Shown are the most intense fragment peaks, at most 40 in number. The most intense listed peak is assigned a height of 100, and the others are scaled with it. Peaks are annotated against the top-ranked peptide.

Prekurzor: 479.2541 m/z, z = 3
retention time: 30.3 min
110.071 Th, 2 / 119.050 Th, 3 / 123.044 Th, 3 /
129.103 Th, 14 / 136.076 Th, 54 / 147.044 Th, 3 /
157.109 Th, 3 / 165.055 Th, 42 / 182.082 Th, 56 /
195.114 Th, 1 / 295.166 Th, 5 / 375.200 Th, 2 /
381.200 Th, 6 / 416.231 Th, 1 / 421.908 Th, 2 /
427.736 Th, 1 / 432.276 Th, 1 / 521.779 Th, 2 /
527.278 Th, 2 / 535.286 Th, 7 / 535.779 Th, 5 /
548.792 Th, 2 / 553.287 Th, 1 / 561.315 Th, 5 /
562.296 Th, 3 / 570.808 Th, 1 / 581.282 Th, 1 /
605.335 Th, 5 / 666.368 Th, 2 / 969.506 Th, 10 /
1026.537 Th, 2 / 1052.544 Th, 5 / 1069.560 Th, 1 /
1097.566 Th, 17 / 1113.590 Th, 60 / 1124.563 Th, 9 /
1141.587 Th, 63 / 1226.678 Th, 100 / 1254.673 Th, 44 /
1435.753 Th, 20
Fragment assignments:
110.07 → imm H
136.08 → imm Y
182.08 → y1
295.17 → y2
432.28 → b3
535.78 → b8(2+)
561.32 → b4
562.30 → b9-18(2+)
969.51 → b7
1052.54 → b8-18
1113.59 → a9
1124.56 → b9-17
1141.59 → b9
1226.68 → a10
1254.67 → b10
1435.75 → prec
ID: RFKEHRDTALY
Certainty: 0.99
Modified residues: none; Calculated monoisotopic mass: 1434.7368 Da; Precursor error: +2.6 ppm; Matched intensity: 78%; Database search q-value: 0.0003; Source protein: Tuberin (TSC2, P49815); Protein positions: 1240-1250; Organism: Homo sapiens; Precursor neutral mass: 1434.740 Da; Residues whose order the peaks leave open: R1-K3, H5-D7

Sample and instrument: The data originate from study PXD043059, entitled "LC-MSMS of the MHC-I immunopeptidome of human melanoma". The sample was sourced from Homo sapiens. The sample: extract: MHC class I immunoprecipitated peptides. The peptides were measured without protease digestion. What were the spectra measured on? orbitrap.